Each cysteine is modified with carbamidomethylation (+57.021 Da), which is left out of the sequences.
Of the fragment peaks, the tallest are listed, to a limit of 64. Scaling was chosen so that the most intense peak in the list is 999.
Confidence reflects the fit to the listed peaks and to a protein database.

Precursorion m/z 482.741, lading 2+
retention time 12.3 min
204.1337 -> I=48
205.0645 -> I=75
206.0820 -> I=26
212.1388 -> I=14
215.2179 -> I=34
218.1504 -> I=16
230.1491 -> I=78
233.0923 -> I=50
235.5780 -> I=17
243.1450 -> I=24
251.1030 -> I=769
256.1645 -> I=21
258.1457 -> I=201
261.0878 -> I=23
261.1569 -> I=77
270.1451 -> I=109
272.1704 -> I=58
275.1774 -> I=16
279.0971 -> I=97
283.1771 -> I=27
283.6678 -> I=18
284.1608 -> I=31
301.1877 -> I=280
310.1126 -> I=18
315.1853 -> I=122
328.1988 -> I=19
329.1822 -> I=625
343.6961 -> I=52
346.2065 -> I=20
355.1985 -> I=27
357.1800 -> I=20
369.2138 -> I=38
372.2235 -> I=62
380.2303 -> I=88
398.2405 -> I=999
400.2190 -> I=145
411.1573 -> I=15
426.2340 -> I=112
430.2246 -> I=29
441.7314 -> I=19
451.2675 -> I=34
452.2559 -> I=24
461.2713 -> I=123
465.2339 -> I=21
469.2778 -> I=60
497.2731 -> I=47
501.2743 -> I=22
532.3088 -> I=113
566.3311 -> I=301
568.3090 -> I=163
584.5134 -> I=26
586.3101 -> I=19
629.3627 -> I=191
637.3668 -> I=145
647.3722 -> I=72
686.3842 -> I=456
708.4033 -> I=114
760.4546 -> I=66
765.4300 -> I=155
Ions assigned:
204.1337,y2
261.1569,y3
461.2713,y4
532.3088,y5
629.3627,y6
315.1853,y6^2+
686.3842,y7
343.6961,y7^2+
279.0971,b2
243.1450,y3-18
258.1457,y5-17^2+
261.0878,b2-18
251.1030,a2
329.1822,int AK[Lactyl]G
369.2138,int PAK[Lactyl]
426.2340,int GPAK[Lactyl]
Putative IDs: {"DYGPAK[Lactyl]GGK": "medium, 75%"}
Measured neutral mass: 963.467 Da

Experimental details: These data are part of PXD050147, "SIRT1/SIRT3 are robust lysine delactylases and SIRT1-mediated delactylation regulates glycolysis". The origin of the sample is Homo sapiens. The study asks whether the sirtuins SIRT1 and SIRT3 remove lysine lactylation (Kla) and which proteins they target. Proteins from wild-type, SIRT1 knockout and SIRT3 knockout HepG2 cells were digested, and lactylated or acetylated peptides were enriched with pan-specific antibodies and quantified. The sample: strain: HepG2; material: cells; health: hepatoblastoma; genotype: SIRT1 knockout; extract: lysine lactylation peptide enrichment (pan anti-Kla). Digestion protease: trypsin. Tandem mass spectra were obtained on Q Exactive HF by means of HCD fragmentation.